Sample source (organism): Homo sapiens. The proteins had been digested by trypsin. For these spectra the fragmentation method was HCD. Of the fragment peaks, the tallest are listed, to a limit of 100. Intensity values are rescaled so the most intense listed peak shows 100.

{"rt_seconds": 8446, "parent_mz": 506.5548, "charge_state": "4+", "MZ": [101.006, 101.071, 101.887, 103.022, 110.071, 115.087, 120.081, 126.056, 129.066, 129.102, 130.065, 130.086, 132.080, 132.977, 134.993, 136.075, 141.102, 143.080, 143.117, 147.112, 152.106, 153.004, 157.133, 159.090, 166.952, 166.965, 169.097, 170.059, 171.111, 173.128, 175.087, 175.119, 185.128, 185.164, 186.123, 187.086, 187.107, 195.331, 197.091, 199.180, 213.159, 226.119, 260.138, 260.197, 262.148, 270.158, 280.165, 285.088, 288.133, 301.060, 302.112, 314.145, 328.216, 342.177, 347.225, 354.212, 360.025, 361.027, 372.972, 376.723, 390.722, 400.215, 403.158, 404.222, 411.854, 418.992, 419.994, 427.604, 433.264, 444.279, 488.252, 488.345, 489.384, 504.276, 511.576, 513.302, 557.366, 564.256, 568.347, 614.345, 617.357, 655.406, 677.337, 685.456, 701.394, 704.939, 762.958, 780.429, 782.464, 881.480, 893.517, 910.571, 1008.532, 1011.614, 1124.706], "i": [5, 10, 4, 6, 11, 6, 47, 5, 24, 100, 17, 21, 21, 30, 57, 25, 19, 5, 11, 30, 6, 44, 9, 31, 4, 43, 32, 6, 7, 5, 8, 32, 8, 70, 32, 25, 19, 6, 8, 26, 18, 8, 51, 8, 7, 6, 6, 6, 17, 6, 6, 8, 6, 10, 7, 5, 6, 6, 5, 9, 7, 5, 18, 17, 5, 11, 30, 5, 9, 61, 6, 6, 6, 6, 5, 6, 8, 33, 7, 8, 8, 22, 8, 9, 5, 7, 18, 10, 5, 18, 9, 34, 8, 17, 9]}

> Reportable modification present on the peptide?
No, nothing to report.

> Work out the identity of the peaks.
imm(Q)	101.071
y1-H2O+	129.102
y1-NH3+	130.086
y1+	147.112
imm(W)	159.090
a2+	185.164
b2+	213.159
y2+	260.197
y3+	347.225
int PQK	354.212
int DVGK	400.215
int TWD	403.158
y4+	444.279
y5+	557.366
y12++	655.406
y6+	685.456
y13++	704.939
b8-H2O+	881.480
y8+	910.571
y9+	1011.614
y10+	1124.706

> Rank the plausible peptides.
VLTWDVGKITPQKLPSLK
Assignment confidence: 99%
Not ruled out: none found

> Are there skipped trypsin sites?
The enzyme failed to cut after K8 and K13, giving a count of 2.

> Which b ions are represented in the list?
b2.

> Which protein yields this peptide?
AP-3 complex subunit mu-1 (AP3M1, Q9Y2T2), residues 338 to 355.